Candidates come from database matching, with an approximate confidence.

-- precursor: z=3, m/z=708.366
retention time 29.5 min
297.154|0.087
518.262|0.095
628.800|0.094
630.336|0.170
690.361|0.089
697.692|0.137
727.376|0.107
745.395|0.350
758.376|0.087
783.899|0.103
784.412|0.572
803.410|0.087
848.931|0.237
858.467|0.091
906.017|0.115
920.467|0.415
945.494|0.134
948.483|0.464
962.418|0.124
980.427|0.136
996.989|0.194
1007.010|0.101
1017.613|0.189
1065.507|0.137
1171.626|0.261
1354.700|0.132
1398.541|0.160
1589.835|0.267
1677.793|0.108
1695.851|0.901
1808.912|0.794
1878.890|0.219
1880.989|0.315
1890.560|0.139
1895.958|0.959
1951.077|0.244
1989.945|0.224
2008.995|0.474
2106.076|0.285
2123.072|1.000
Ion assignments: 297.15 [b3-H2O] | 518.26 [y4] | 727.38 [y6-H2O] | 745.40 [y6] | 783.90 [y14^2+] | 803.41 [b15^2+] | 858.47 [y7] | 945.49 [y8] | 948.48 [y17^2+] | 996.99 [y18-NH3^2+] | 1677.79 [y15-H2O] | 1695.85 [y15] | 1808.91 [y16] | 1878.89 [y17-NH3] | 1895.96 [y17] | 2123.07 [parent]
What it could be:
#1 LNSLENAEHVASLLNQQDK	90%
Mods: none | Calculated monoisotopic mass: 2122.0655 Da | Explained intensity: 53% | Backbone bonds with an ion: 8 of 18 | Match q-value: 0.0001

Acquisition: Sample origin: Phytophthora nicotianae. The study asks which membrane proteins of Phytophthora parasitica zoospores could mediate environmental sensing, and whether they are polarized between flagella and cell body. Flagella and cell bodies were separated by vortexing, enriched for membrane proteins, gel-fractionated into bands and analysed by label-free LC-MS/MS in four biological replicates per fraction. Cleavage enzyme: trypsin. The spectra were recorded on timsTOF Pro.